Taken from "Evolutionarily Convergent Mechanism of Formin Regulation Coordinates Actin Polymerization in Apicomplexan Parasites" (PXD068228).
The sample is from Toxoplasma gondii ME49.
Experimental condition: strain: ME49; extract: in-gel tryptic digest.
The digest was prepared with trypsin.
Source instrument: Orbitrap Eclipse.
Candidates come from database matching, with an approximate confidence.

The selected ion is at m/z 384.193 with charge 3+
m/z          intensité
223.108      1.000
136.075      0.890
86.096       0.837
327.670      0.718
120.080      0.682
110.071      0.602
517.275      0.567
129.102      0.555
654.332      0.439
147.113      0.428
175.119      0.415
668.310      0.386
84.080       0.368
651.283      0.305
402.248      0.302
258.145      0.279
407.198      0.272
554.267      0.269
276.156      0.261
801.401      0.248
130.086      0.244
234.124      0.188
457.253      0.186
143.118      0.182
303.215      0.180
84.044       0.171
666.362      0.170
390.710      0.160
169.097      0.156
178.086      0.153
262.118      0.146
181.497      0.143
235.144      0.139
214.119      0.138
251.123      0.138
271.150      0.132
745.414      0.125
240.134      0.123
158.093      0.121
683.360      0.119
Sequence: SYVFHDQVR, 0.99
Modified residues: none; Theoretical neutral mass: 1149.5567 Da; Bond coverage: 5 of 8; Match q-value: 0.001; Source protein: Glycerol-3-phosphate dehydrogenase [NAD(+)] (TGME49_307570, S8EVM9); Position in protein: 496-504; Precursor neutral mass: 1149.557 Da
Fragment annotation: 84.04 Imm-Q-NH3 | 110.07 Imm-H | 120.08 Imm-F | 136.08 Imm-Y | 158.09 y1-NH3 | 175.12 y1 | 223.11 a2 | 327.67 y5 2+ | 402.25 y3 | 517.28 y4 | 654.33 y5 | 801.40 y6